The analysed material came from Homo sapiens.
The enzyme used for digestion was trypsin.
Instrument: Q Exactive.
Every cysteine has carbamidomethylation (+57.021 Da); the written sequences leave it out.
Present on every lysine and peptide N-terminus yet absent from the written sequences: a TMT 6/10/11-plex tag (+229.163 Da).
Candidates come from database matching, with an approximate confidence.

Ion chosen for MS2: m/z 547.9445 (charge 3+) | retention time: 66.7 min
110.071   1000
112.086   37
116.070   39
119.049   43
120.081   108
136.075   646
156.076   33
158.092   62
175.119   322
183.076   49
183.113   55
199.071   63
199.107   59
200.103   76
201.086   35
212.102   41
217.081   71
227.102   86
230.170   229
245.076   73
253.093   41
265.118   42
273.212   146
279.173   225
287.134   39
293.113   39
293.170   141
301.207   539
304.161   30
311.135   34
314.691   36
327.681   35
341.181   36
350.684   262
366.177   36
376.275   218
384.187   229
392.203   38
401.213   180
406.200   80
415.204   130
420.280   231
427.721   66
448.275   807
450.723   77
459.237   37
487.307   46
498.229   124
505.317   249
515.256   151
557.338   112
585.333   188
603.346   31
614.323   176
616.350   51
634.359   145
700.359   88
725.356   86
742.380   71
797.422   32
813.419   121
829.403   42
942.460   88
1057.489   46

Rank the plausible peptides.
AFHN[+0.9840]EAQVNPER, 99%

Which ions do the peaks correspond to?
m/z 110.07: immonium H
m/z 112.09: immonium R-NH3
m/z 120.08: immonium F
m/z 158.09: y1-NH3
m/z 175.12: y1
m/z 183.08: internal-EA-H2O
m/z 199.11: internal-PE-CO
m/z 200.10: internal-AQ
m/z 201.09: internal-EA
m/z 212.10: internal-NP
m/z 217.08: internal-N[+0.9840]E-CO
m/z 227.10: internal-PE
m/z 230.17: tag ion
m/z 245.08: internal-N[+0.9840]E
m/z 253.09: internal-HN[+0.9840]
m/z 273.21: a1
m/z 287.13: y2-NH3
m/z 293.17: b3++
m/z 301.21: b1
m/z 304.16: y2
m/z 350.68: b4++
m/z 384.19: y3-NH3
m/z 401.21: y3
m/z 406.20: b5-H2O++
m/z 415.20: b5++
m/z 420.28: a2
m/z 448.28: b2
m/z 450.72: b6++
m/z 498.23: y4-NH3
m/z 515.26: y4
m/z 557.34: a3
m/z 585.33: b3
m/z 614.32: y5
m/z 700.36: b4
m/z 725.36: y6-NH3
m/z 742.38: y6
m/z 813.42: y7
m/z 829.40: b5
m/z 942.46: y8
m/z 1057.49: y9

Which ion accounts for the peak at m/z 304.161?
The peak at m/z 304.161 comes from y2, that is, the last 2 residues (ER), charge 1+.

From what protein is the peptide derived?
T-complex protein 1 subunit alpha (TCP1, P17987), residues 469 to 480.

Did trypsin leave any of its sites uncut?
Count: 0.